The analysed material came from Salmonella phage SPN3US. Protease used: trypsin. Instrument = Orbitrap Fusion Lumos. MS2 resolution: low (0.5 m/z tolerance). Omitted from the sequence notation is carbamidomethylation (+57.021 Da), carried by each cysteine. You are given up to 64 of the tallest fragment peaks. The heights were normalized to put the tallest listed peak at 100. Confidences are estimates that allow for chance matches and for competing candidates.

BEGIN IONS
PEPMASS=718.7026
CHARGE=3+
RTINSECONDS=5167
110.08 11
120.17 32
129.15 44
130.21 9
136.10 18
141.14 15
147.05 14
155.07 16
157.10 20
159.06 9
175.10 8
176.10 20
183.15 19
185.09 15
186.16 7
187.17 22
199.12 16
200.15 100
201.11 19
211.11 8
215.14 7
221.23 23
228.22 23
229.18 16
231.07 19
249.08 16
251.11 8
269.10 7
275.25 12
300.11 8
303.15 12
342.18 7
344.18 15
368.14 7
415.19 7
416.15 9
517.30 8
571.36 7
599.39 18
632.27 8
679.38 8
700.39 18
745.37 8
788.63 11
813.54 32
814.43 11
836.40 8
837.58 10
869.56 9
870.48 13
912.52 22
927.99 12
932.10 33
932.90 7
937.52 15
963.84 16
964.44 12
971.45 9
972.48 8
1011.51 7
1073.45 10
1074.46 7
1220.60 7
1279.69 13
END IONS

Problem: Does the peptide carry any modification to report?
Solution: Yes, report oxidation on M7.

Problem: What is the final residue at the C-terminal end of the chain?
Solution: Lysine (K).

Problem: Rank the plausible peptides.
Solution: NISTYAM(ox)HFTNLLDELKK
How sure: secure, 99%

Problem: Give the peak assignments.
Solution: 110.08 imm(H), 120.17 imm(F), 129.15 y1-H2O, 136.10 imm(Y), 147.05 y1, 200.15 a2, 211.11 b2-NH3, 228.22 b2, 275.25 y2, 416.15 b4, 517.30 y4, 632.27 y5, 679.38 y11++, 745.37 y6, 788.63 y13++, 963.84 y16++, 1011.51 y17-H2O++, 1073.45 y9, 1074.46 y9 13C, 1220.60 y10

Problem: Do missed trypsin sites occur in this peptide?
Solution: Missed cleavages: 1; C-terminal to K17.